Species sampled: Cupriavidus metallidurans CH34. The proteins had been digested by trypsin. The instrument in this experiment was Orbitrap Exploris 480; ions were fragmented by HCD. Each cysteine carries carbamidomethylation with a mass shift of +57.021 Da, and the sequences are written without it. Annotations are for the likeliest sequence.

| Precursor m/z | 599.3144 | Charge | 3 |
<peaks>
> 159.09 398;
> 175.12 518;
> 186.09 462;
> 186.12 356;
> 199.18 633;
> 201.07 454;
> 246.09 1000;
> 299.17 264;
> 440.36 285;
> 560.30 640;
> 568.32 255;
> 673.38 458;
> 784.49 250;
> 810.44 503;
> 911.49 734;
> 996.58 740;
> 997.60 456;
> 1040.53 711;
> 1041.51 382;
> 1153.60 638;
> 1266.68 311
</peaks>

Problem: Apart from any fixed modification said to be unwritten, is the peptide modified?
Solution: Modifications to report: none.

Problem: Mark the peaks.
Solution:
ion	m/z
y1	175.12
y5	560.30
y6	673.38
y7	810.44
y8	911.49
y9	1040.53
b2	246.09
internal-GQ	186.09
internal-GQI	299.17
imm(W)	159.09

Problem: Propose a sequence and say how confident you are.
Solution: {"MNVGQILETHLGWAAR": "99%"}

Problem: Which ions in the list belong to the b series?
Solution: b2.

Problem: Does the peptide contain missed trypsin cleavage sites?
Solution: No.